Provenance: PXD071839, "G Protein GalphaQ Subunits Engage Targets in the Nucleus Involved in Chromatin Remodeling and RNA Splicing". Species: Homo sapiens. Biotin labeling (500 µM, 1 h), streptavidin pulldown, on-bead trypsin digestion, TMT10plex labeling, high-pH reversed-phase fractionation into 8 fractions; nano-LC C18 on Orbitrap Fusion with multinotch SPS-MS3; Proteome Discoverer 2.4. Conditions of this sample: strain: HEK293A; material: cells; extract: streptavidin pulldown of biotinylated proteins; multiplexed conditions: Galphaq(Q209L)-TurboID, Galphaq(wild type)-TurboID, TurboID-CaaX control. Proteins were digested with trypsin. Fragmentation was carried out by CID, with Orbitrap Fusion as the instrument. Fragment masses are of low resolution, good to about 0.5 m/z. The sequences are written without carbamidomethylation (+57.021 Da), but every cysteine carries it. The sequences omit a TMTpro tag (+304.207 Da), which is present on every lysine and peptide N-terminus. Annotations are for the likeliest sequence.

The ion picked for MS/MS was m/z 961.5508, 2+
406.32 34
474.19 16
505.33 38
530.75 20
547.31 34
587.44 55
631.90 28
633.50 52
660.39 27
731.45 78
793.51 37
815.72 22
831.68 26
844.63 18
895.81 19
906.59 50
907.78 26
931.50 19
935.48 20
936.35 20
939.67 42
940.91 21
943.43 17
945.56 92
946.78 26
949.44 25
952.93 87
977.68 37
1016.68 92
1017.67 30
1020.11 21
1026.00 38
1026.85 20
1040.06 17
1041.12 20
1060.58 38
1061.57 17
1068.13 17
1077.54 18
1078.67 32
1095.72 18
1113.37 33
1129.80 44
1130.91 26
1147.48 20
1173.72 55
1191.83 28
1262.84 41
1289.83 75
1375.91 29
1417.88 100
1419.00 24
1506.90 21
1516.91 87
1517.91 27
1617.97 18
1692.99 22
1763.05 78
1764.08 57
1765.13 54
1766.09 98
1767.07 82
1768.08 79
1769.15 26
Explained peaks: 1417.88: y12, 945.56: y8, 1016.68: y9, 952.93: precursor-H2O^2, 1516.91: y13, 731.45: y6, 1289.83: y11, 1173.72: b8-H2O, 633.50: b3, 906.59: b5, 1129.80: y10, 1262.84: b9, 505.33: b2, 977.68: b6, 793.51: b4, 547.31: y4, 406.32: b1, 1078.67: b7, 1017.67: y9 13C, 1375.91: b10, 1191.83: b8, 660.39: y5, 1517.91: y13 13C, 907.78: b5 13C, 1130.91: y10 13C, 1419.00: y12 13C, 1506.90: b11, 844.63: y7
Proposed peptide: TVQCIATIALMIQR (99%)
Modified residues: only the fixed ones | Formula: C77[13C]7H149N21[15N]2O23S2 | Calculated monoisotopic mass: 1921.0814 Da | Precursor mass error: +3.0 ppm | Intensity explained: 53% | Bonds covered: 11 of 13 | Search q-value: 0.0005 | Species: Homo sapiens | Neutral mass: 1921.087 Da | Order not fixed by the main ion series: I12-R14